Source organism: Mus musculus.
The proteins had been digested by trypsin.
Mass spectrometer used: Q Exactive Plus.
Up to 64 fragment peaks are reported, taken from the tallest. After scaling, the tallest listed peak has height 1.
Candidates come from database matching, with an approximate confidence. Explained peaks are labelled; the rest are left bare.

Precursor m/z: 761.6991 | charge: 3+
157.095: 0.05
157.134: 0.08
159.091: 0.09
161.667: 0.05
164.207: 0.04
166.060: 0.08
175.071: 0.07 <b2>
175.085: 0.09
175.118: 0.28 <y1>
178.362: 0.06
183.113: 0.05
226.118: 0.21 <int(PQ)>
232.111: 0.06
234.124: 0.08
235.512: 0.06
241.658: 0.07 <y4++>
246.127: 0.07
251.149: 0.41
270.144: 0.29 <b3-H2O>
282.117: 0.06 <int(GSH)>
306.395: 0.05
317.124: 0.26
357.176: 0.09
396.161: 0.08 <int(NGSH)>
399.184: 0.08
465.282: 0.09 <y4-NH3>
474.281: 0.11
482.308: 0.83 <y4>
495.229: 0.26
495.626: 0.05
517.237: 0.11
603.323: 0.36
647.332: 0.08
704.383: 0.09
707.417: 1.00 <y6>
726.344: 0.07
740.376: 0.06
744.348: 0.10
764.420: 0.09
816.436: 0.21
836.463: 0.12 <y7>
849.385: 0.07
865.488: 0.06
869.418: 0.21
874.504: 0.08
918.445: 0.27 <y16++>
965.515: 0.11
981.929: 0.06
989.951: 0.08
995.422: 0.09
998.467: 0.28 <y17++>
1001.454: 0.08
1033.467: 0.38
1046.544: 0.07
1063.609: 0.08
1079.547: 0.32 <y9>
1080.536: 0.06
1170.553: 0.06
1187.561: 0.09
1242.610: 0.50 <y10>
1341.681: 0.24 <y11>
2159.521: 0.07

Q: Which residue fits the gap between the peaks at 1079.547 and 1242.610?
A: Observed 163.063, residue mass 163.063, matched to tyrosine (Y).

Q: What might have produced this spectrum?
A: SSLC[Carbamidomethyl]VNGSHVYNEEPQPPLR
ID confidence: 0.99

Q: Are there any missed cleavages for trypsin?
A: Zero missed sites.